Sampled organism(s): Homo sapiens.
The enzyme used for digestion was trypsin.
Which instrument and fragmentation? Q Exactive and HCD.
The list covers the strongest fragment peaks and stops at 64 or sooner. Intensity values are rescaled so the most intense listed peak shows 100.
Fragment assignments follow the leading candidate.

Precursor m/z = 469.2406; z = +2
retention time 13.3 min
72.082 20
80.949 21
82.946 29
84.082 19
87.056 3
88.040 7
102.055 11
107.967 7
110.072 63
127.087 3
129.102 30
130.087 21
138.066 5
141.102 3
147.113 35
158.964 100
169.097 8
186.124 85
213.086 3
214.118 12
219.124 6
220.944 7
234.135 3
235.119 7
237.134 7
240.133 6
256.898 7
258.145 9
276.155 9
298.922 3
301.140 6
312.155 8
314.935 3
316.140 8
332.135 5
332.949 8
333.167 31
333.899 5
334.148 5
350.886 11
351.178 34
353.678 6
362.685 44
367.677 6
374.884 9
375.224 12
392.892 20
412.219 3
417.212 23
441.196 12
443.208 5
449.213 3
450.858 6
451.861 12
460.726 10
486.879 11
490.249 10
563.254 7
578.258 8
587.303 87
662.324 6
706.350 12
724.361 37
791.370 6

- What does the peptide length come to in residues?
  Length: 8 residues.

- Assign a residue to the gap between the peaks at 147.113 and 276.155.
  Gap of 129.042 observed, consistent with residue mass 129.043 for glutamate (E).

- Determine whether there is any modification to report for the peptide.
  None.

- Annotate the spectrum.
  - y(1) +K, 147.113
- y(2) +E, 276.155
- y(3) +V, 375.224
- y(4) +D, 490.249
- y(5) +P, 587.303
- y(6) +H, 724.361
- y(6)++, 362.685
- y(7)++ +V, 412.219
- b(2) +NV, 214.118
- b(3) +H, 351.178
- b(5) +PD, 563.254
- b(6) +V, 662.324
- b(7) +E, 791.370
- y(1)-H2O, 129.102
- y(1)-NH3, 130.087
- y(2)-H2O, 258.145
- y(6)-H2O, 706.350
- y(6)-H2O++, 353.678
- b(3)-H2O, 333.167
- b(3)-NH3, 334.148
- a(1), 87.056
- a(2), 186.124
- p-NH3++, 460.726
- int(PD), 213.086
- int(HP), 235.119
- int(VH), 237.134
- int(PDV), 312.155
- int(PDVE), 441.196
- int(VHPD), 449.213
- imm. V, 72.082
- imm. K-NH3, 84.082
- imm. D, 88.040
- imm. E, 102.055
- imm. H, 110.072

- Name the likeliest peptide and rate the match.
  NVHPDVEK
Probability: 99%

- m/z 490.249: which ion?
  m/z 490.249 is labelled y(4), which refers to the last 4 residues (DVEK), charge 1+.

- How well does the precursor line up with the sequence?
  The m/z calculates to 469.2405, so the error is +0.2 ppm.

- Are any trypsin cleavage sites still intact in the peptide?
  No missed sites.

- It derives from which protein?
  Utrophin (UTRN, P46939), residues 977 to 984.